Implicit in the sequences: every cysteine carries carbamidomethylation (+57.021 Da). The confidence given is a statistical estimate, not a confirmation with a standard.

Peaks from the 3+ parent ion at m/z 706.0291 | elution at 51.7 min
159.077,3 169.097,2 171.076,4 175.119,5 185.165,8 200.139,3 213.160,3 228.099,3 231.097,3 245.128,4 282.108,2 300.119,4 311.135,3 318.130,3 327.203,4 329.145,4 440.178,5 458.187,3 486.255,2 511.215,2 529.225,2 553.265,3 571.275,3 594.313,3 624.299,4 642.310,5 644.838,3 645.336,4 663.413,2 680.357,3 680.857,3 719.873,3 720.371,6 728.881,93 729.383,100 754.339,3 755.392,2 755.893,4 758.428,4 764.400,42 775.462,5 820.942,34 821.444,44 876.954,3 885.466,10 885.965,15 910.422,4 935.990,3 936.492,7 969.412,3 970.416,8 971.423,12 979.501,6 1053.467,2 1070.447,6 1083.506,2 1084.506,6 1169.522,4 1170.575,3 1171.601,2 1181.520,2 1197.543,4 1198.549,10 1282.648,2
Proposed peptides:
- GTSTELAPATGPEEPSRFLR (0.99)
Modifications: none
Explained intensity: 78%
Bonds covered: 11 of 19
Source protein: Prickle planar cell polarity protein 3 (PRICKLE3, O43900)
Location: 411-430
Protein's organism: Homo sapiens
Observed mass: 2115.065 Da
Ion assignments: y1 175.12; y6 775.46; y10(2+) 594.31; y11(2+) 644.84; y12(2+) 680.36; y13(2+) 728.88; y14(2+) 764.40; y15(2+) 820.94; y16(2+) 885.47; y17(2+) 935.99; y18(2+) 979.50; b2 159.08; y6-NH3 758.43; y13-H2O(2+) 719.87; y13-NH3(2+) 720.37; y14-H2O(2+) 755.39; y14-NH3(2+) 755.89; y16-NH3(2+) 876.95; b3-H2O 228.10; b4-H2O 329.15; b5-H2O 458.19; b6-H2O 571.28; b7-H2O 642.31; AP internal 169.10; TE internal 231.10; STE-H2O internal 300.12; STE internal 318.13; PATGPE internal 553.27; y11(2+) isotope 645.34; y12(2+) isotope 680.86; y13(2+) isotope 729.38; y15(2+) isotope 821.44; y16(2+) isotope 885.97; y17(2+) isotope 936.49

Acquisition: organism=Homo sapiens. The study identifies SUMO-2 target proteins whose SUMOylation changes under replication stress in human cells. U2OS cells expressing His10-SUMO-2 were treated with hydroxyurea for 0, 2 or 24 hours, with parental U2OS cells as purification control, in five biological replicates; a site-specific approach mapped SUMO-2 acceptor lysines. Experimental condition: strain: U2OS; treatment: untreated; time: 0 h; extract: His10-SUMO-2 conjugate purification (denaturing). The digest was prepared with trypsin. Fragmentation method: HCD.